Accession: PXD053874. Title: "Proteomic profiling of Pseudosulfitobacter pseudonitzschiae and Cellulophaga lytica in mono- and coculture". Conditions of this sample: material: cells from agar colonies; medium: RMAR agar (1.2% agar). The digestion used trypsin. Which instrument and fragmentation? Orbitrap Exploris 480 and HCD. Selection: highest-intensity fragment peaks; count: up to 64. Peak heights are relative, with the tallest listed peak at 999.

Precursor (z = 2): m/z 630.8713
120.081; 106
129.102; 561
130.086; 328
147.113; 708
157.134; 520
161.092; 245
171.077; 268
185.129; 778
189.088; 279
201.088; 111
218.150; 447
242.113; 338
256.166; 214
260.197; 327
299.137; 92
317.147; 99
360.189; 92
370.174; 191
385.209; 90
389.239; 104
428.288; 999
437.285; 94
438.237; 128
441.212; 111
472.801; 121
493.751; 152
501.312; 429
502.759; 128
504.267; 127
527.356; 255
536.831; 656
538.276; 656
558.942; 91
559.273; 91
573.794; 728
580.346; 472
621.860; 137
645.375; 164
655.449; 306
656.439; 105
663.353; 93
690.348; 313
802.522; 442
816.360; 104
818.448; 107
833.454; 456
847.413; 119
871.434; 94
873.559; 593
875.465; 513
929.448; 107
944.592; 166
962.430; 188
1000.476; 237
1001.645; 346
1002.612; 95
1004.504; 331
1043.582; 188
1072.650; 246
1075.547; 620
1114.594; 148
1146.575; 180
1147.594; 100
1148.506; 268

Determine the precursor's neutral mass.
The value is 1259.728 Da, the product of (m/z − 1.00728) and 2.

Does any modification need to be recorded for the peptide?
None to report.

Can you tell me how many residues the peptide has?
13 residues.

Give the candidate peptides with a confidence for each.
1. TSAGAAFKVPIAK, 99%

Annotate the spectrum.
147.113 y1; 218.150 y2; 428.288 y4; 527.356 y5; 655.449 y6; 802.522 y7; 873.559 y8; 437.285 y8 2+; 944.592 y9; 472.801 y9 2+; 501.312 y10 2+; 1072.650 y11; 536.831 y11 2+; 580.346 y12 2+; 189.088 b2; 317.147 b4; 833.454 b9; 1043.582 b11; 129.102 y1-H2O; 130.086 y1-NH3; 171.077 b2-H2O; 242.113 b3-H2O; 299.137 b4-H2O; 370.174 b5-H2O; 441.212 b6-H2O; 161.092 a2; 621.860 precursor-H2O 2+; 120.081 Imm-F
Probably co-isolated: LAAEGKWDELK [z=2] - 185.129 b2; 256.166 b3; 260.197 y2; 385.209 b4; 389.239 y3; 504.267 y4; 690.348 y5; 871.434 b8; 875.465 y7; 1000.476 b9; 1004.504 y8; 1075.547 y9; 1146.575 y10